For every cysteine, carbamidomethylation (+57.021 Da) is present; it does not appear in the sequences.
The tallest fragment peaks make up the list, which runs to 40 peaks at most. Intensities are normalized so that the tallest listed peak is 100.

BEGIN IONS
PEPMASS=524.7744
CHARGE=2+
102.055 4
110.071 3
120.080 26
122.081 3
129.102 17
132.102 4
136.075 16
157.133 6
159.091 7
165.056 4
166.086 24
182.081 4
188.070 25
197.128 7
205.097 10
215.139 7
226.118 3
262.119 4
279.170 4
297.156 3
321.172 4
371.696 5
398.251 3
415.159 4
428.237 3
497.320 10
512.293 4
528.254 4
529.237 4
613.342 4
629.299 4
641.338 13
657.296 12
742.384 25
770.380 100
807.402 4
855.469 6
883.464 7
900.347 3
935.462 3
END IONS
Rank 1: IQRNEEIF
Posterior probability: 0.99
Chemical formula: C46H73N13O15
Error: -0.6 ppm
Backbone bonds with an ion: 7 of 7
Taxon: Caenorhabditis elegans
Precursor neutral mass: 1047.534 Da
Cleavage: one end was not made by the enzyme
Ions assigned:
166.086: y1
279.170: y2
807.402: y6
935.462: y7
398.251: b3
512.293: b4
641.338: b5
321.172: b5²⁺
770.380: b6
883.464: b7
613.342: a5
742.384: a6
855.469: a7
528.254: QRNE internal
529.237: RNEE internal
102.055: imm. E
120.080: imm. F

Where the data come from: Sample: Caenorhabditis elegans. Sample details: strain: syp-4::ha(ie29); gfp::cosa-1(meIs8); genotype: HA-tagged SYP-4, GFP-tagged COSA-1; material: meiotic nuclei from germline; time: young adult (48 hours after L1); medium: peptone-enriched nematode growth medium with E. coli OP50; treatment: bait: anti-HA antibody (SYP-4::HA); extract: anti-HA immunoprecipitation, in-gel digestion. The peptides result from digestion with chymotrypsin.